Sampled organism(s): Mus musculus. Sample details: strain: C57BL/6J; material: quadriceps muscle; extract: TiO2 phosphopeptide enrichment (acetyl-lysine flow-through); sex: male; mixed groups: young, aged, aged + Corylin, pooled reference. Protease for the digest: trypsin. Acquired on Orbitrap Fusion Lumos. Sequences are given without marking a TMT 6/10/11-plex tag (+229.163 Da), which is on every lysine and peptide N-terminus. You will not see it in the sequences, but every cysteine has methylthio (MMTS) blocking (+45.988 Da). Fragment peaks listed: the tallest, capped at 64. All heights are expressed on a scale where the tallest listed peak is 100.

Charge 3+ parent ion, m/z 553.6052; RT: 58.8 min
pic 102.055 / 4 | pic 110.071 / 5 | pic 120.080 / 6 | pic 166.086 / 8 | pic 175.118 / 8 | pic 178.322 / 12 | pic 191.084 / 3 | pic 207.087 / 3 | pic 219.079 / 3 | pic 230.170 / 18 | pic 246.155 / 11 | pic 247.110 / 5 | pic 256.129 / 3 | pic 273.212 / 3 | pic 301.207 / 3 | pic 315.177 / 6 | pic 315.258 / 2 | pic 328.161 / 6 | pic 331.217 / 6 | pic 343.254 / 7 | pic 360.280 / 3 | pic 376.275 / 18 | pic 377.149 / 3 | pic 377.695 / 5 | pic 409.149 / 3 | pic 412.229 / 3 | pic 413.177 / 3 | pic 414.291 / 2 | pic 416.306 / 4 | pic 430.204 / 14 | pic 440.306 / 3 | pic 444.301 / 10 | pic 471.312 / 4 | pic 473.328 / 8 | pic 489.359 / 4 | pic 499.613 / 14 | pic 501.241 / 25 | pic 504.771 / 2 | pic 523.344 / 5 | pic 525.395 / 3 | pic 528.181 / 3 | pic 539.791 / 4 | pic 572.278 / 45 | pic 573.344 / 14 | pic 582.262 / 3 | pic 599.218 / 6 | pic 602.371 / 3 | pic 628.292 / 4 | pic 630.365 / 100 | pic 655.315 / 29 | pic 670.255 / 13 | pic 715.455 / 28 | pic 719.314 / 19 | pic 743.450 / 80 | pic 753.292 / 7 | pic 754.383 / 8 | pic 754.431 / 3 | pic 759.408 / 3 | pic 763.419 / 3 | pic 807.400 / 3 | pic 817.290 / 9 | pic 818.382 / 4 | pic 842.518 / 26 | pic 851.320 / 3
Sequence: TIEGIVM(ox)AADS(ph)AR [99%]
Modified residues: oxidation on M7 and phosphorylation on S11
Molecular formula: C63[13C]4H117N17[15N]O26PS
Theoretical neutral mass: 1657.7949 Da
Share of listed intensity explained: 71%
Bonds covered: 11 of 12
Protein: Sarcalumenin (Srl, Q7TQ48)
Protein positions: 144-156
Precursor neutral mass: 1657.794 Da
Order not shown by the fragments: D10-S11
Ion assignments: 102.055: immonium E, 175.118: y_1, 191.084: int(M(ox)A-CO), 219.079: int(M(ox)A), 230.170: whole tag, 246.155: y_2, 247.110: int(VM(ox)), 315.177: y_3-H3PO4, 331.217: b_1, 377.149: y_7-CH4SO^2+, 409.149: y_7^2+, 416.306: a_2, 430.204: y_4-H3PO4, 444.301: b_2, 501.241: y_5-H3PO4, 528.181: y_4, 572.278: y_6-H3PO4, 573.344: b_3, 599.218: y_5, 602.371: a_4, 630.365: b_4, 670.255: y_6, 715.455: a_5, 719.314: y_7-H3PO4, 743.450: b_5, 753.292: y_7-CH4SO, 817.290: y_7, 818.382: y_8-H3PO4, 842.518: b_6